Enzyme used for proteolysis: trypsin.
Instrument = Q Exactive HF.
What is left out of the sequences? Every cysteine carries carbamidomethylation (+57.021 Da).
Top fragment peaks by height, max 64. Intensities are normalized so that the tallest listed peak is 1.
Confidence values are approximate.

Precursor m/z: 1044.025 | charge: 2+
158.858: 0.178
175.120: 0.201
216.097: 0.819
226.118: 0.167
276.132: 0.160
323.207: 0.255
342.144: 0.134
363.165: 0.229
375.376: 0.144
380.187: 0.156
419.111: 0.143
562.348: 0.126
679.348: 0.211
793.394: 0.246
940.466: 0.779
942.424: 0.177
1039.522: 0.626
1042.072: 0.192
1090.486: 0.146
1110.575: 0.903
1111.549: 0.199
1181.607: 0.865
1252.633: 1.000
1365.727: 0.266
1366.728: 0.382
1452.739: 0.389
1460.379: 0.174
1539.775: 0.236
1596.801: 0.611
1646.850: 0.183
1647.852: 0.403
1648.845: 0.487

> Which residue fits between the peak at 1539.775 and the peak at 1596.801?
Gap of 57.026 observed, consistent with residue mass 57.021 for glycine (G).

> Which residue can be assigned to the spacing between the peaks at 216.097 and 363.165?
gap=147.068; residue=phenylalanine (F); residue mass=147.068

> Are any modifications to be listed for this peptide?
No.

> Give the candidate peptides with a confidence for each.
SQFQGSSLAAAVFNSGGGFVR, 0.90

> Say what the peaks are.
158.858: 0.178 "unassigned"
175.120: 0.201 "y1"
216.097: 0.819 "b2"
226.118: 0.167 "unassigned"
276.132: 0.160 "int. QF"
323.207: 0.255 "unassigned"
342.144: 0.134 "unassigned"
363.165: 0.229 "b3"
375.376: 0.144 "unassigned"
380.187: 0.156 "unassigned"
419.111: 0.143 "unassigned"
562.348: 0.126 "unassigned"
679.348: 0.211 "y7"
793.394: 0.246 "y8"
940.466: 0.779 "y9"
942.424: 0.177 "unassigned"
1039.522: 0.626 "y10"
1042.072: 0.192 "unassigned"
1090.486: 0.146 "unassigned"
1110.575: 0.903 "y11"
1111.549: 0.199 "unassigned"
1181.607: 0.865 "y12"
1252.633: 1.000 "y13"
1365.727: 0.266 "y14"
1366.728: 0.382 "y14 iso1"
1452.739: 0.389 "y15"
1460.379: 0.174 "unassigned"
1539.775: 0.236 "y16"
1596.801: 0.611 "y17"
1646.850: 0.183 "unassigned"
1647.852: 0.403 "unassigned"
1648.845: 0.487 "unassigned"